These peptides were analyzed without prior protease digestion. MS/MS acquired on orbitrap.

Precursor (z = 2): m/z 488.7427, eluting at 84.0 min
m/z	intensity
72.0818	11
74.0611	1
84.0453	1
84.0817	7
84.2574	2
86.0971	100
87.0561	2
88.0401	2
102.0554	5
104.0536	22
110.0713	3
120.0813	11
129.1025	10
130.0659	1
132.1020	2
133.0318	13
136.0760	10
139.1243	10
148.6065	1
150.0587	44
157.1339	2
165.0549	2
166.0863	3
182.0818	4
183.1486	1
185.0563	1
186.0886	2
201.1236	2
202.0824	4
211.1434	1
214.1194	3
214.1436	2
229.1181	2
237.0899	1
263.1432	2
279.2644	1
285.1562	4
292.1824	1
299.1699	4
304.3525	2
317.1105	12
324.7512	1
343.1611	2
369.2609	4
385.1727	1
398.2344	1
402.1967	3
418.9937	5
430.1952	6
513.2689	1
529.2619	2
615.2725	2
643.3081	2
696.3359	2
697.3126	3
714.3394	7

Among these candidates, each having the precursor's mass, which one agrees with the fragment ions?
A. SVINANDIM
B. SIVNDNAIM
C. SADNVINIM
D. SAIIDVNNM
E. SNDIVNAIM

E; SNDIVNAIM.

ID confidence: 99%
Annotated peaks: y1 +M 150.0587, y2 +I 263.1432, b2 +SN 202.0824, b3 +D 317.1105, b4 +I 430.1952, b5 +V 529.2619, b6 +N 643.3081, b7 +A 714.3394, b2-NH3 185.0563, b7-H2O 696.3359, b7-NH3 697.3126, a4 402.1967, internal NA 186.0886, internal DI-CO 201.1236, internal VN 214.1194, internal DI 229.1181, internal VNA 285.1562, internal NAI 299.1699, internal NDI 343.1611, immonium V 72.0818, immonium L/I 86.0971, immonium N 87.0561, immonium D 88.0401, immonium M 104.0536